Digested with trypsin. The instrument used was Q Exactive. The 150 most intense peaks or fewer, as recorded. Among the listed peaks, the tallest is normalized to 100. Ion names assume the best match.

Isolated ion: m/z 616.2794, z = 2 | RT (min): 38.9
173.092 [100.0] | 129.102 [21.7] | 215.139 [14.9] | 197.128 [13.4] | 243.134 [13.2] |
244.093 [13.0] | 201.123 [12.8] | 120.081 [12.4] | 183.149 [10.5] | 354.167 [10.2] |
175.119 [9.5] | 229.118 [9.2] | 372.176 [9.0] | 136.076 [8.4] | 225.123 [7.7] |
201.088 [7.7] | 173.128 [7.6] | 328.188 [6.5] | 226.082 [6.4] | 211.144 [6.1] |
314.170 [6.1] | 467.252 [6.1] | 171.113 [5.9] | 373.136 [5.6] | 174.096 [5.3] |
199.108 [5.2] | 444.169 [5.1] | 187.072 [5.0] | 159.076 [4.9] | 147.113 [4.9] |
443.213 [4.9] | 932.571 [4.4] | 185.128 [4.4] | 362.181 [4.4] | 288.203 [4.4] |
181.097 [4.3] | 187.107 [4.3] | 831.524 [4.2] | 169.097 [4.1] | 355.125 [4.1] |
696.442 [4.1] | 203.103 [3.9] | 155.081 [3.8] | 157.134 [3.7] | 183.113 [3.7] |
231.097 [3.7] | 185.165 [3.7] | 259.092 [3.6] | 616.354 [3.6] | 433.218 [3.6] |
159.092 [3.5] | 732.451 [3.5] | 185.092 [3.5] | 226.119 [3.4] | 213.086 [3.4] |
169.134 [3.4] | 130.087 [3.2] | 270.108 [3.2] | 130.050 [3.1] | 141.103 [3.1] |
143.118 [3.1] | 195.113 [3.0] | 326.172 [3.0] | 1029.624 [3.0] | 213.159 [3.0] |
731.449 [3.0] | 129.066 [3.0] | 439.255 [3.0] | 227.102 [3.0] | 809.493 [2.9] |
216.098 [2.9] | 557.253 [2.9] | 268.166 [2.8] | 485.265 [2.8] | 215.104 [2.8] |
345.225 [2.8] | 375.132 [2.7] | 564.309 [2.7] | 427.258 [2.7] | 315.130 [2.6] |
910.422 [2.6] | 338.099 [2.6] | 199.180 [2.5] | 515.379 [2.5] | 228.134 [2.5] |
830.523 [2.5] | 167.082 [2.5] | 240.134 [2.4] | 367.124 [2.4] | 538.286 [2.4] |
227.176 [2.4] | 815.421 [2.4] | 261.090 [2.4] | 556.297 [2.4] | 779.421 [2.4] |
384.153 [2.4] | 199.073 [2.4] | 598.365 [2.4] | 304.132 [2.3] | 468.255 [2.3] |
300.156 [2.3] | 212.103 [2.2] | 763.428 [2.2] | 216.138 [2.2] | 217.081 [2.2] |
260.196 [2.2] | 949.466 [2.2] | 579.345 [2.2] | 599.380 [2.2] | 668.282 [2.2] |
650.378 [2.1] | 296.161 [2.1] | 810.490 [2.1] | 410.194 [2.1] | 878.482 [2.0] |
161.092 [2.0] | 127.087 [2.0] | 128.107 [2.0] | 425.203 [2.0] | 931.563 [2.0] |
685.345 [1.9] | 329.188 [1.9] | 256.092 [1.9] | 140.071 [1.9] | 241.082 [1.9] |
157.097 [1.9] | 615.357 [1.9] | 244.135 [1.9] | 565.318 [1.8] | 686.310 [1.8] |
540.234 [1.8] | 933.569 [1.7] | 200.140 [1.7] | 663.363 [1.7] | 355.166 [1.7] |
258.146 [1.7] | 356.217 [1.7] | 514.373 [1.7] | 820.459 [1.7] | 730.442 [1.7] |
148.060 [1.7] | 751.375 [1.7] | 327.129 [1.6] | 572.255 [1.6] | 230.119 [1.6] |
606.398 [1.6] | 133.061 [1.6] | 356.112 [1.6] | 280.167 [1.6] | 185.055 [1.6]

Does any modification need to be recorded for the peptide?
No modifications to list.

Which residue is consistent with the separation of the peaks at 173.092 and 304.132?
The peaks are 131.040 apart, matching methionine (M) with residue mass 131.040.

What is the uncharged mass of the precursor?
Result 1230.544 Da; calc: (m/z − 1.00728) × 2.

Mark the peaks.
y2+ 173.092, y3+ 304.132, b2+ 243.134, b3+ 372.176, b4+ 485.265, b5+ 556.297, b6+ 685.345, y2-H2O+ 155.081, b2-H2O+ 225.123, b3-H2O+ 354.167, b4-H2O+ 467.252, b5-H2O+ 538.286, b8-H2O+ 910.422, a2+ 215.139, int ELA-H2O 296.161, int ELA 314.170, int AEN 315.130, int ENE-H2O 355.125, int IEL 356.217, int ENE 373.136, int NEM 375.132, int ELAE 443.213, int AENE 444.169, y2+ iso1 174.096, b2+ iso1 244.135, b4-H2O+ iso1 468.255

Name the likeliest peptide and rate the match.
EIELAENEMPG (0.99)

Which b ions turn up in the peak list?
b2, b3, b4, b5 and b6.